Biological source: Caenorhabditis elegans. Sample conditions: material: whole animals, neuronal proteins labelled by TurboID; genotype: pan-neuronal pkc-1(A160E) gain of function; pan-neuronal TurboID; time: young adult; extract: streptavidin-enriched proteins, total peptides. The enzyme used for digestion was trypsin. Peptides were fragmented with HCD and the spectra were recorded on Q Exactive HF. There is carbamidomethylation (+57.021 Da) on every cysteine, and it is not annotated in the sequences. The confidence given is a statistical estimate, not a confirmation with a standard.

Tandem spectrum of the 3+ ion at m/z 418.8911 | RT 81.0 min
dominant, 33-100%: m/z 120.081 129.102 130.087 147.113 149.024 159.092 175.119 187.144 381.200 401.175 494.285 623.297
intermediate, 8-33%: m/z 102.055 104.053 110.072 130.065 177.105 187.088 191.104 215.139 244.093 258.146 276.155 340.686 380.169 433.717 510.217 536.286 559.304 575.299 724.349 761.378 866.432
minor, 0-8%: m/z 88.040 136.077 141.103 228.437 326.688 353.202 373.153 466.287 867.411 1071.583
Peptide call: RSHLWADIEK (99%)
Elemental formula: C56H87N17O16
Explained intensity: 45%
Bonds covered: 6 of 9
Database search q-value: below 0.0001
From protein: Large ribosomal subunit protein uL4 (rpl-4, O02056)
Protein positions: 172-181
Protein's organism: Caenorhabditis elegans
Neutral mass: 1253.651 Da
Residues the ladder does not order: R1-H3, A6-D7
Labelled peaks: 147.113 y1 +K, 276.155 y2 +E, 575.299 y5 +ADI, 761.378 y6 +W, 381.200 b3 +RSH, 191.104 b3^2+, 494.285 b4 +L, 340.686 b5^2+ +W, 866.432 b7 +AD, 433.717 b7^2+, 129.102 y1-H2O, 130.087 y1-NH3, 258.146 y2-H2O, 353.202 a3, 466.287 a4, 373.153 WAD internal, 88.040 immonium D, 102.055 immonium E, 110.072 immonium H, 159.092 immonium W